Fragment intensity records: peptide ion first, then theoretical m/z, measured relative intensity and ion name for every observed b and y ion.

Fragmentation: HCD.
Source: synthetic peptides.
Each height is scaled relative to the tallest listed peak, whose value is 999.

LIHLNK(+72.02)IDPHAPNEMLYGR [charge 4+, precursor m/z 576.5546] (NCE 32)
175.119 315 y1
198.106 51 y3^2+
227.175 211 b2
232.140 314 y2
254.648 73 y4^2+
320.168 29 y5^2+
364.234 159 b3
395.204 958 y3
396.242 80 b6^2+
452.784 10 b7^2+
474.602 14 b12^3+
477.318 99 b4
508.288 999 y4
510.298 58 b8^2+
591.361 88 b5
594.285 13 y10^2+
599.310 13 b15^3+
627.354 53 b10^2+
639.328 242 y5
642.811 151 y11^2+
662.872 115 b11^2+
693.014 3 y17^3+
711.399 7 b12^2+
756.867 5 y13^2+
768.420 123 b13^2+
791.477 180 b6
832.941 209 b14^2+
882.414 6 y7
898.462 84 b15^2+
904.561 32 b7
979.467 104 y8
1019.588 326 b8
1050.504 31 y9
1116.641 4 b9
1253.700 20 b10
1284.615 6 y11
1324.737 50 b11

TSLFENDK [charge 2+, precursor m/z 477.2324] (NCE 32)
147.113 233 y1
189.087 471 b2
262.140 163 y2
302.171 89 b3
326.650 16 y5^2+
376.183 274 y3
383.193 11 y6^2+
505.225 285 y4
578.282 2 b5
652.294 999 y5
765.378 575 y6
852.410 328 y7

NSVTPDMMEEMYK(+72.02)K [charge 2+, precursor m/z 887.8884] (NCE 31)
147.113 553 y1
202.082 33 b2
347.229 302 y2
402.198 17 b4
510.292 490 y3
581.253 38 y8^2+
641.333 629 y4
687.293 433 y10^2+
737.817 228 y11^2+
770.375 424 y5
899.418 205 y6
1030.458 415 y7
1161.499 155 y8
1276.526 158 y9
1373.579 999 y10
1428.548 58 b12
1474.626 229 y11
1660.727 13 y13

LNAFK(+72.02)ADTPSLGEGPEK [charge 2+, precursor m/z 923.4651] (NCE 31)
147.113 177 y1
228.134 898 b2
276.155 27 y2
299.171 999 b3
373.208 117 y3
430.230 633 y4
446.240 122 b4
457.235 33 y9^2+
467.237 4 b8^2+
559.272 127 y5
559.280 127 b10^2+
616.294 509 y6
646.356 140 b5
700.849 72 y13^2+
717.393 39 b6
729.378 92 y7
737.365 12 b14^2+
774.383 52 y14^2+
913.463 999 y9
933.468 54 b8
1014.510 375 y10
1030.520 8 b9
1129.537 425 y11
1200.574 922 y12
1230.636 19 b11
1287.658 16 b12
1400.690 397 y13
1547.759 67 y14
1618.796 44 y15

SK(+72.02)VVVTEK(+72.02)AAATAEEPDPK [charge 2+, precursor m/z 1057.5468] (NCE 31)
147.113 18 y1
244.166 415 y2
288.155 767 b2
387.224 999 b3
456.245 285 y4
486.292 619 b4
585.288 87 y5
585.361 184 b5
686.408 47 b6
714.330 64 y6
714.846 3 y13^2+
785.368 159 y7
815.451 24 b7
864.439 6 y16^2+
886.415 189 y8
957.452 229 y9
1015.567 49 b8
1028.490 282 y10
1086.604 50 b9
1099.527 278 y11
1157.641 39 b10
1228.678 18 b11
1299.643 165 y12
1400.763 3 b13
1428.685 159 y13
1529.733 309 y14
1628.801 147 y15
1658.848 9 b15
1727.870 58 y16
1826.938 25 y17